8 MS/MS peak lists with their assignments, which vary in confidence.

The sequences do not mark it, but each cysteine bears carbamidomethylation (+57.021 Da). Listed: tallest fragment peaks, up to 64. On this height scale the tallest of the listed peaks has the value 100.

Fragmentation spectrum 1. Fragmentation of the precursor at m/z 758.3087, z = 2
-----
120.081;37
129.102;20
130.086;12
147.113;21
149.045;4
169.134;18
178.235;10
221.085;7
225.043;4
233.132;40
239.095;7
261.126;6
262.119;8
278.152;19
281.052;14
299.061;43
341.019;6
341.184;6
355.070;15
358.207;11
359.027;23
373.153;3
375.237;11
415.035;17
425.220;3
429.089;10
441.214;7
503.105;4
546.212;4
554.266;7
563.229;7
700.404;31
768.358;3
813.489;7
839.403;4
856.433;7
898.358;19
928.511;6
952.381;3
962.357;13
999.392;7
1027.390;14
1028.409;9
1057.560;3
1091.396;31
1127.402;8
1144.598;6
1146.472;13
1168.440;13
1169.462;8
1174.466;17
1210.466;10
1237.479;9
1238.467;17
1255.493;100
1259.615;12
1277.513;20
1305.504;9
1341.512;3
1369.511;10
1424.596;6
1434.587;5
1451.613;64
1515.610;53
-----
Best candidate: M[+15.9949]ISSENFDEFMK plus a sodium ion in place of a proton (+21.982 Da), site not determined
Est. probability: 90%
Assigned peaks:
y1	147.113
y2	278.152
y3	425.220
y4	554.266
y7	952.381
y9	1168.440
y10	1255.493
b2	261.126
b8	962.357
b9	1091.396
b10	1238.467
b11	1369.511
y1-H2O	129.102
y1-NH3	130.086
y10-H2O	1237.479
b8-CH4SO	898.358
b10-CH4SO	1174.466
b11-CH4SO	1305.504
a2	233.132
a10	1210.466
a11	1341.512
parent	1515.610
imm(F)	120.081

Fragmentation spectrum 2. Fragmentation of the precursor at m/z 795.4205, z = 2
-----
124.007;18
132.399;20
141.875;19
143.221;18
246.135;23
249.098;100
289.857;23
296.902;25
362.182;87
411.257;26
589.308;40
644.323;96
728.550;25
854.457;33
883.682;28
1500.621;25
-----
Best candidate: [-18.0106]-EHLLNFPLPDTPSK
Est. probability: 40%
Assigned peaks:
y6	644.323
y8	854.457
b2	249.098
b3	362.182
b5	589.308

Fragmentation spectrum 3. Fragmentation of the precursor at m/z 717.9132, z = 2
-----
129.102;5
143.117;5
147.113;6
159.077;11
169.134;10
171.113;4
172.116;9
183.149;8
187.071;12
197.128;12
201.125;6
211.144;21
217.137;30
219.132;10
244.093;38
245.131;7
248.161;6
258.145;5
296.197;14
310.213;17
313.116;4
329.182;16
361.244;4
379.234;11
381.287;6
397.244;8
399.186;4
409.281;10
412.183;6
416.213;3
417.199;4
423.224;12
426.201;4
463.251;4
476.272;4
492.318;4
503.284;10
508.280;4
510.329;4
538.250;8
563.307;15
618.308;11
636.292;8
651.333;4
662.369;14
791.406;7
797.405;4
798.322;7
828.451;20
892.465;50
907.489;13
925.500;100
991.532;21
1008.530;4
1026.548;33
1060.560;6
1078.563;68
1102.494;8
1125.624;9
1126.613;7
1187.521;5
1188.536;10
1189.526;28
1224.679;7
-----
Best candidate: LPVVTPPLN[+0.9840]DIQK
Est. probability: 98%
Residues whose order the peaks leave open: L1-P2, P7-L8, D10-Q12
Assigned peaks:
y1	147.113
y4	503.284
y5	618.308
y7	828.451
y8	925.500
y8²⁺	463.251
y9	1026.548
y10	1125.624
y10²⁺	563.307
y11	1224.679
b2	211.144
b3	310.213
b4	409.281
b5	510.329
y1-H2O	129.102
y2-NH3	258.145
y8-H2O	907.489
y9-H2O	1008.530
b5-H2O	492.318
a2	183.149
a4	381.287
internal PVV	296.197
internal PVVT	397.244
internal PPLN[+0.9840]	423.224
internal PPLN[+0.9840]D	538.250
internal PPLN[+0.9840]DI	651.333

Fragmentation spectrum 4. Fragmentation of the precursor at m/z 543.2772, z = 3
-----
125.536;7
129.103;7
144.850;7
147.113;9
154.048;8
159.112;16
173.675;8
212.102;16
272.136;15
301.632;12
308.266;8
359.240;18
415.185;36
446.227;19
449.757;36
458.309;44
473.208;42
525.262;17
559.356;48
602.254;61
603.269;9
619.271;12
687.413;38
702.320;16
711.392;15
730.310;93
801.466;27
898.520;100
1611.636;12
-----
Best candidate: RN[+0.9840]SNEQPNQTVALR
Est. probability: 85%
Not ruled out: RNSN[+0.9840]EQPNQTVALR (10%)
Residues whose order the peaks leave open: R1-N2, S3-N4, A12-R14
Assigned peaks (first sequence):
y3	359.240
y4	458.309
y5	559.356
y6	687.413
y7	801.466
y8	898.520
y8²⁺	449.757
b2	272.136
b4	473.208
b5	602.254
b5²⁺	301.632
b6	730.310
a6	702.320
internal PN	212.102

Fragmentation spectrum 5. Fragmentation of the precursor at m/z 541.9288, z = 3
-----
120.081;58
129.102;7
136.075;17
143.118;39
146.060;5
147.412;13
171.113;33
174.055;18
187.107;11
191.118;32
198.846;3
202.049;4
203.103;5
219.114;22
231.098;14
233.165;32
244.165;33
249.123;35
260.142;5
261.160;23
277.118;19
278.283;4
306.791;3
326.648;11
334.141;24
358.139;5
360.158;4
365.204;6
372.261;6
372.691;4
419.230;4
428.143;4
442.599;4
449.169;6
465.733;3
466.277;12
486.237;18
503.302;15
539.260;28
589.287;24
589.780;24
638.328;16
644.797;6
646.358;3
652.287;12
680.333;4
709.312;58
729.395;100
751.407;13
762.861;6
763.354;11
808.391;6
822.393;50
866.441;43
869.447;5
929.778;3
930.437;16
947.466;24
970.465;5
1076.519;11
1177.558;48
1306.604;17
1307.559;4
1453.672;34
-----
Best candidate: VAFETEW[+31.9898]PEMKPK
Est. probability: 90%
Residues whose order the peaks leave open: P8-E9, P12-K13
Assigned peaks:
y2	244.165
y3	372.261
y4	503.302
y6	729.395
y6²⁺	365.204
y7	947.466
y8	1076.519
y9	1177.558
y9²⁺	589.287
y10	1306.604
y11	1453.672
y12²⁺	762.861
b2	171.113
y1-H2O	129.102
y7-NH3	930.437
y10-H2O²⁺	644.797
a2	143.118
internal AF-CO	191.118
internal ET-CO	203.103
internal AF	219.114
internal ET	231.098
internal FE-CO	249.123
internal MK	260.142
internal FE	277.118
internal TEW[+31.9898]	449.169
internal PEMK	486.237
imm(F)	120.081

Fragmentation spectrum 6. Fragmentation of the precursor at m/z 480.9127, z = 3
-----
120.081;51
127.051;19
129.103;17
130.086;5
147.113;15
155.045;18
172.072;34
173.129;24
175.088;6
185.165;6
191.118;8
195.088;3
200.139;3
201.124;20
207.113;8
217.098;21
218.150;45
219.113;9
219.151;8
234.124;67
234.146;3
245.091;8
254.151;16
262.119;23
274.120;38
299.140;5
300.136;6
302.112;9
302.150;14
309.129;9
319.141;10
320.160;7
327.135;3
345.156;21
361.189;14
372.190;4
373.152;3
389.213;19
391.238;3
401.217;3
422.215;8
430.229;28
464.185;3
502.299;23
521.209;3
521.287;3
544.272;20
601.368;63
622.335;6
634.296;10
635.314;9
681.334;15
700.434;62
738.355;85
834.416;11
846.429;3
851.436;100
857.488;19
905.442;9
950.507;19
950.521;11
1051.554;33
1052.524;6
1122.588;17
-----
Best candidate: GNFATVIGHNPDAK
Est. probability: 99%
Residues whose order the peaks leave open: G1-N2, P11-D12
Assigned peaks:
y1	147.113
y2	218.150
y4	430.229
y5	544.272
y6	681.334
y7	738.355
y8	851.436
y9	950.507
y10	1051.554
y11	1122.588
b2	172.072
b3	319.141
y1-H2O	129.103
y1-NH3	130.086
y2-H2O	200.139
y2-NH3	201.124
y8-NH3	834.416
b2-NH3	155.045
b3-NH3	302.112
b4-NH3	373.152
internal FA-CO	191.118
internal GH	195.088
internal FA	219.113
internal NF-CO	234.124
internal NF	262.119
internal FAT-H2O	302.150
internal GHN	309.129
internal FAT	320.160
internal IGHN	422.215
imm(F)	120.081

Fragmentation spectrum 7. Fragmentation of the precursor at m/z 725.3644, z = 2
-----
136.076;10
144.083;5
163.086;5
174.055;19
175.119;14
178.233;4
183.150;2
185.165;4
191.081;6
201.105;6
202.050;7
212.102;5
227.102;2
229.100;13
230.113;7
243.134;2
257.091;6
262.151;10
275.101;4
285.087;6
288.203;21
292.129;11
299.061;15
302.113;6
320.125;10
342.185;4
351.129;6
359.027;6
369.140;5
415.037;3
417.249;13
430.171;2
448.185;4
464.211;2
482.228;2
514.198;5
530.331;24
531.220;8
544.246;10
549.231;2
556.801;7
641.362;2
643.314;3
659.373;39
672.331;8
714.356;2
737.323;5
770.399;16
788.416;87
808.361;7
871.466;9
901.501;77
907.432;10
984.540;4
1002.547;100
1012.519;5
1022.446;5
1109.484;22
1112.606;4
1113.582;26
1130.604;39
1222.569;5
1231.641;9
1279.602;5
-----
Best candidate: W[+31.9898]TQTLEEIELR
Est. probability: 90%
Residues whose order the peaks leave open: W1-T2
Assigned peaks:
y1	175.119
y2	288.203
y3	417.249
y4	530.331
y5	659.373
y6	788.416
y7	901.501
y8	1002.547
y9	1130.604
b2	320.125
b3	448.185
b4	549.231
y5-H2O	641.362
y6-H2O	770.399
y8-H2O	984.540
y9-H2O	1112.606
y9-NH3	1113.582
y9-H2O²⁺	556.801
b2-H2O	302.113
b3-H2O	430.171
b4-H2O	531.220
a1	191.081
a2	292.129
internal TQ-H2O	212.102
internal TQ	230.113
internal LE	243.134

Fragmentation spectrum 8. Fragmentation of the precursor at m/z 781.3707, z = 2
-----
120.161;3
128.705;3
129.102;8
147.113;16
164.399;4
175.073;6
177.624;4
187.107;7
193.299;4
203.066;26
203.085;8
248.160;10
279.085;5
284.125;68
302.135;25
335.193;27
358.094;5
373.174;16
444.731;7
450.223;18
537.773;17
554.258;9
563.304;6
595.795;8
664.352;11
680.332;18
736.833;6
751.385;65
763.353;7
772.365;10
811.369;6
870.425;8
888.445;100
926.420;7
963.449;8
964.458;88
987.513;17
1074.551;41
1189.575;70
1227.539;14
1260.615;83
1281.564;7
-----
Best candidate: DSVAN[+0.9840]SVHSTLDSTK
Est. probability: 99%
Residues whose order the peaks leave open: D1-S2
Assigned peaks:
y1	147.113
y2	248.160
y3	335.193
y4	450.223
y5	563.304
y6	664.352
y7	751.385
y8	888.445
y8²⁺	444.731
y9	987.513
y10	1074.551
y10²⁺	537.773
y11	1189.575
y12	1260.615
y13²⁺	680.332
b2	203.066
b3	302.135
b4	373.174
b8	811.369
b12	1227.539
y1-H2O	129.102
y8-H2O	870.425
b3-H2O	284.125
a2	175.073
parent-H2O²⁺	772.365
internal SV	187.107

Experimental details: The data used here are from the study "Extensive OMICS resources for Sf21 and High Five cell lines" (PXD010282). Species listed for the study: Spodoptera frugiperda and Trichoplusia ni. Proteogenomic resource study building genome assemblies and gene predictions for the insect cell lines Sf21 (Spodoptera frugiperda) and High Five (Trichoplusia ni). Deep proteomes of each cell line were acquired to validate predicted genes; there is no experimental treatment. Digest: trypsin. Processing: isotope clusters collapsed and converted to charge 1; other peaks left as measured.